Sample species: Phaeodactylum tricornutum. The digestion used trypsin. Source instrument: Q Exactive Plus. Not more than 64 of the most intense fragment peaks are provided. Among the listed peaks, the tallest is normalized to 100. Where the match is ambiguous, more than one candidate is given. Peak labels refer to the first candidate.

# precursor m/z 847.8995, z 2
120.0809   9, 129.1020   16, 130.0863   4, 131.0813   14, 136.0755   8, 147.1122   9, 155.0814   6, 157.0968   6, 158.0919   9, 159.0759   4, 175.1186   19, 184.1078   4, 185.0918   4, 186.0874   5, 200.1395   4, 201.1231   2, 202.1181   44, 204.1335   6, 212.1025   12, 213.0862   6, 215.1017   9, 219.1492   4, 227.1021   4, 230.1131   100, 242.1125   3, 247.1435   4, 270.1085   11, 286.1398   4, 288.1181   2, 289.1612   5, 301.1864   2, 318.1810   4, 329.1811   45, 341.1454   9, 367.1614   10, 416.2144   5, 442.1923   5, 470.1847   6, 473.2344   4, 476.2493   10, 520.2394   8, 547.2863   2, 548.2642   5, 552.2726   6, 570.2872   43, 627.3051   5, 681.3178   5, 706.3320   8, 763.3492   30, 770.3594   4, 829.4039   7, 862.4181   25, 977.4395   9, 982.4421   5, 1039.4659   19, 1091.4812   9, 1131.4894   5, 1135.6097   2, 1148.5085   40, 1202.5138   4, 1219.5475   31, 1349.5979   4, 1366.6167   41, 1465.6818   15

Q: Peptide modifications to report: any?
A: Yes. Reportable: carbamidomethylation on the N-terminus and carbamidomethylation on C13.

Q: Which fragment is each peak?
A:
- 175.1186: y1 +R
- 289.1612: y2 +N
- 548.2642: y4 +C(+57.02)V
- 706.3320: y6 +GT
- 763.3492: y7 +G
- 862.4181: y8 +V
- 977.4395: y9 +D
- 1091.4812: y10 +N
- 1148.5085: y11 +G
- 1219.5475: y12 +A
- 1366.6167: y13 +F
- 1465.6818: y14 +V
- 159.0759: b1 +(+57.02)-T
- 230.1131: b2 +A
- 329.1811: b3 +V
- 476.2493: b4 +F
- 547.2863: b5 +A
- 158.0919: y1-NH3
- 1131.4894: y11-NH3
- 1202.5138: y12-NH3
- 1349.5979: y13-NH3
- 212.1025: b2-H2O
- 131.0813: a1
- 202.1181: a2
- 301.1864: a3
- 129.1020: int. VG-CO
- 157.0968: int. VG
- 215.1017: int. DV
- 219.1492: int. VF-CO
- 247.1435: int. VF
- 318.1810: int. AVF
- 120.0809: imm(F)

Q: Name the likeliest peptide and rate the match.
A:
  (+57.02)-TAVFAGNDVGGTC(+57.02)VNR, probability 0.90

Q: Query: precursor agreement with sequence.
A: theoretical_mz=847.8994; error=+0.1 ppm.

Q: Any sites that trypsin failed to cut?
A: The peptide contains none.